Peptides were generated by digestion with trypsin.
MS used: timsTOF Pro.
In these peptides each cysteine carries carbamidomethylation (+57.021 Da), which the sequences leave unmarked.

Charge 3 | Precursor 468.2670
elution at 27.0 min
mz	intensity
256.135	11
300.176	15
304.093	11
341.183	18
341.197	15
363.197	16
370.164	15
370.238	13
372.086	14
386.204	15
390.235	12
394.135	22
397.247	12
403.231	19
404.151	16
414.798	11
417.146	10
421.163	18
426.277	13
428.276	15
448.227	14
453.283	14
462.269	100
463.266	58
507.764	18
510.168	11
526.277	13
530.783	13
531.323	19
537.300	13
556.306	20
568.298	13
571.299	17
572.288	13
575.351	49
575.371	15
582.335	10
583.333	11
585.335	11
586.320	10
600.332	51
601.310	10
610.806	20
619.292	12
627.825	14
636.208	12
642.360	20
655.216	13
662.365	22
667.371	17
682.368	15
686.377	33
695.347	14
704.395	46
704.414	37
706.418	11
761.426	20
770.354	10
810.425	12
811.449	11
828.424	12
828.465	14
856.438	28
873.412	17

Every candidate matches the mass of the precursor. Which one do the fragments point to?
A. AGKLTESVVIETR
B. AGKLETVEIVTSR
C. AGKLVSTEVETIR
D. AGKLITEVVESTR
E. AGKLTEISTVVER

B, AGKLETVEIVTSR. b and y ions matched to peaks: 2 for A, 6 for B, 1 for C, 2 for D and 3 for E.

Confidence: 0.99
Annotation: 363.20 -> y_3, 462.27 -> y_4, 575.35 -> y_5, 704.40 -> y_6, 370.24 -> b_4, 600.33 -> b_6, 686.38 -> y_6-H2O, 582.34 -> b_6-H2O, 682.37 -> b_7-NH3, 341.20 -> b_7-H2O²⁺, 810.43 -> b_8-H2O